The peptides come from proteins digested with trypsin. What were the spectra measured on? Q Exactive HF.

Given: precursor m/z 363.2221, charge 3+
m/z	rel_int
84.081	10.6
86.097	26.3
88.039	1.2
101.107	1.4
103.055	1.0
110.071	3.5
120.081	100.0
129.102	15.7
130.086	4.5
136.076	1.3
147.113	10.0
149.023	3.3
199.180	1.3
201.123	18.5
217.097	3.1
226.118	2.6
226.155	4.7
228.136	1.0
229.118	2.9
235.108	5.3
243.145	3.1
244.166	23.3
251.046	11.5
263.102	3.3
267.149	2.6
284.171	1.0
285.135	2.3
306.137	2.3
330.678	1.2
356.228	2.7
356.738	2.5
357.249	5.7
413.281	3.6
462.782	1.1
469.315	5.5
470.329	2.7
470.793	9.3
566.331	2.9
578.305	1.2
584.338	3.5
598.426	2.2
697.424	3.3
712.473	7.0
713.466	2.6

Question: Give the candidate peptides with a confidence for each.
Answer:
1. FDINKLLPK (prob. 0.99)

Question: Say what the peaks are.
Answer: 147.113 (y1 +K) | 244.166 (y2 +P) | 357.249 (y3 +L) | 470.329 (y4 +L) | 598.426 (y5 +K) | 712.473 (y6 +N) | 356.738 (y6(2+)) | 413.281 (y7(2+) +I) | 470.793 (y8(2+) +D) | 263.102 (b2 +FD) | 129.102 (y1-H2O) | 130.086 (y1-NH3) | 226.155 (y2-H2O) | 235.108 (a2) | 201.123 (int(DI-CO)) | 229.118 (int(DI)) | 243.145 (int(NK)) | 356.228 (int(INK)) | 469.315 (int(INKL)) | 84.081 (imm K-NH3) | 86.097 (imm L/I) | 88.039 (imm D) | 101.107 (imm K) | 120.081 (imm F)

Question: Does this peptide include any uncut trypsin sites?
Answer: 1, C-terminal to K5.

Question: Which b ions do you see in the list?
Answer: b2.

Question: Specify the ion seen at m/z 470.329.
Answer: The ion at m/z 470.329 is y4, corresponding to the last 4 residues (LLPK), charge 1+.

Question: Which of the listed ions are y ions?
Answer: y1, y2, y3, y4, y5, y6, y7 and y8.